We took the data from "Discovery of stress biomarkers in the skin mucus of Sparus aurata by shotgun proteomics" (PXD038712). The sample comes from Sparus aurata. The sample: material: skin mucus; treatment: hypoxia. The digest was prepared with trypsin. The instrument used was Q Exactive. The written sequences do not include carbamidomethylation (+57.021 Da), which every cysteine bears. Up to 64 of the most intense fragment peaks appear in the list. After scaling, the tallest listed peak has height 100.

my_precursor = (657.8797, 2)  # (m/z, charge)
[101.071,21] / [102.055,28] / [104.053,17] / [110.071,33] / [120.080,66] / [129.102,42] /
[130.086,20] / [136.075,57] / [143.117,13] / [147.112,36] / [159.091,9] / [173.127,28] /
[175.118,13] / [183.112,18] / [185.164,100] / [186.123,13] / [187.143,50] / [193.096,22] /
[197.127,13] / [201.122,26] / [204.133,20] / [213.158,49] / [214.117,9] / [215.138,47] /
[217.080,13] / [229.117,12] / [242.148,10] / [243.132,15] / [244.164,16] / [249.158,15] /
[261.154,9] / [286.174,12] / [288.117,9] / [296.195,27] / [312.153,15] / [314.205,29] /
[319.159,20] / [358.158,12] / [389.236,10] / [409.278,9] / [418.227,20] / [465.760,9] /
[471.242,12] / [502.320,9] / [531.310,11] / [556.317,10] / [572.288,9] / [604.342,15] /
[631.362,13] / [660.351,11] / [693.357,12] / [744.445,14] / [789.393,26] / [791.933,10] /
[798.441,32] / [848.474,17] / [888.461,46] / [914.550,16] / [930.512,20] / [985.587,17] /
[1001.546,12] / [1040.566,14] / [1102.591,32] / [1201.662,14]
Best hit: ISEAGLIEILEK, probability 99%
Elemental formula: C59H103N13O20 | Calculated mass: 1313.7442 Da | Matched intensity: 22% | Cleavages seen: 9 of 11 | Protein's organism: Sparus aurata | Observed mass: 1313.745 Da | Stretches of unproven order: G5-L6, L10-E11
Explained peaks: 102.055 is Imm-E | 129.102 is y1-H2O | 130.086 is y1-NH3 | 147.112 is y1 | 173.127 is a2 | 183.112 is b2-H2O | 201.122 is b2 | 312.153 is b3-H2O | 389.236 is y3 | 502.320 is y4 | 631.362 is y5 | 744.445 is y6 | 914.550 is y8 | 985.587 is y9 | 1201.662 is y11